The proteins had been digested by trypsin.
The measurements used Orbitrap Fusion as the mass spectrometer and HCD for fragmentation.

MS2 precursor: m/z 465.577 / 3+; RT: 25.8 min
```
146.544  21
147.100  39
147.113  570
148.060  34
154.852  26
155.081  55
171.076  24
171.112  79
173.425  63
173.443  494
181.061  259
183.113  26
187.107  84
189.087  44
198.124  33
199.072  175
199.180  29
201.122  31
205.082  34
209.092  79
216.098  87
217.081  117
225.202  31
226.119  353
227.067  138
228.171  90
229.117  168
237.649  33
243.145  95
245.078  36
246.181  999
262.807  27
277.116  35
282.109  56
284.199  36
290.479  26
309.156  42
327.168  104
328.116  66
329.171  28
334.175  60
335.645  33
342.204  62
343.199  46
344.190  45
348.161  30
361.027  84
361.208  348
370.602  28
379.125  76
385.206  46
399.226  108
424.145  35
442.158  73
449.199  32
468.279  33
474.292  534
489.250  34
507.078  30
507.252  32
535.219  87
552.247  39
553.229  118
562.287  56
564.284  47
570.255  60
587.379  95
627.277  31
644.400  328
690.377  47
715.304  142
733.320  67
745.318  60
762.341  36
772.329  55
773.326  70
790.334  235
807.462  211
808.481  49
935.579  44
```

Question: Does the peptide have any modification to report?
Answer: None to report.

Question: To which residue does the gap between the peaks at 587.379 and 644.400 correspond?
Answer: The gap comes to 57.021. The residue that fits is glycine (G), residue mass 57.021.

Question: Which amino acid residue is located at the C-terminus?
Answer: Lysine, i.e. K.

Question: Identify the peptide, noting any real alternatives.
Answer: {"EDTNKYGILDVK": 0.99}

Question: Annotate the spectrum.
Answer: y2 = 246.181 | y1 = 147.113 | y4 = 474.292 | y3 = 361.208 | y6 = 644.400 | b7-18 = 790.334 | y7 = 807.462 | LD internal = 229.117 | b2-18 = 227.067 | a2 = 217.081 | GILD internal = 399.226 | y5 = 587.379 | NK internal = 243.145 | y2-18 = 228.171 | TN internal = 216.098 | GI internal = 171.112 | b4-18 = 442.158 | b6-18 = 733.320 | b3-18 = 328.116 | ILD internal = 342.204 | b5-18 = 570.255 | YGI internal = 334.175 | y3-18 = 343.199 | b2 = 245.078 | GIL internal = 284.199 | y8^2 = 468.279 | y4^2 = 237.649 | LD-28 internal = 201.122